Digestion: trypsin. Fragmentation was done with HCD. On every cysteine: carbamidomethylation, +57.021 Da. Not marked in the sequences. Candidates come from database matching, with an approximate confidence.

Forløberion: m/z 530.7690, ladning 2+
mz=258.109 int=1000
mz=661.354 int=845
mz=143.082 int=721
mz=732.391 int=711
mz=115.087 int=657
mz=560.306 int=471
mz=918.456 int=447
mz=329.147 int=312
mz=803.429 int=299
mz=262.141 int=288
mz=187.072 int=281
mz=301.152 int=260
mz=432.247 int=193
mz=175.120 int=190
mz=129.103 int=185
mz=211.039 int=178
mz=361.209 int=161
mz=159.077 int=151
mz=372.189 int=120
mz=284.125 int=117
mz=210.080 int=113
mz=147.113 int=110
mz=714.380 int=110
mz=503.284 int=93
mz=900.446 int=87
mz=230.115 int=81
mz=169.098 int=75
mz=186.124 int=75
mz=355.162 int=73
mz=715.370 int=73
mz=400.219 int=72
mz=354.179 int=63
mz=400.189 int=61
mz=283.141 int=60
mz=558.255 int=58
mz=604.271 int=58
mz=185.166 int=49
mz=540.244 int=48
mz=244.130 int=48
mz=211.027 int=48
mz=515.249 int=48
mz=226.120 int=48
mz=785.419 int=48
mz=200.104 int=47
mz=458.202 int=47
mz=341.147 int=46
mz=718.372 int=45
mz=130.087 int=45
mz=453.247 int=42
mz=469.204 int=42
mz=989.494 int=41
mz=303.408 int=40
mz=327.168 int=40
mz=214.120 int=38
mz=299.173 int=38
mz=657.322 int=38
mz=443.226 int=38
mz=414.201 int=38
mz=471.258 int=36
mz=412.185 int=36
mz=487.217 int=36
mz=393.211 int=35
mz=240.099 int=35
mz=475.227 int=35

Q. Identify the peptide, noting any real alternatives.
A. AADAATGAAVDK
Chance of being right: 99%
Next best: none close

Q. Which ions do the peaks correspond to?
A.
ion	m/z
a2	115.087
y1-H2O	129.103
y1-NH3	130.087
b2	143.082
y1	147.113
TG internal	159.077
AD internal	187.072
GAA internal	200.104
a3	230.115
b3-H2O	240.099
y2-H2O	244.130
b3	258.109
y2	262.141
GAAV internal	299.173
a4	301.152
b4	329.147
y3	361.209
a5	372.189
y9-H2O 2+	393.211
b5	400.189
y4	432.247
y5	503.284
b7-H2O	540.244
b7	558.255
y6	560.306
y7	661.354
y8-H2O	714.380
y8-NH3	715.370
y8	732.391
y9-H2O	785.419
y9	803.429
y10-H2O	900.446
y10	918.456
y11	989.494

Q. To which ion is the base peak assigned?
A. m/z 258.109 is b3: the first 3 residues (AAD), charge 1+.

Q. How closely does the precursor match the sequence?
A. m/z calculated: 530.7671. Resulting error: +3.6 ppm.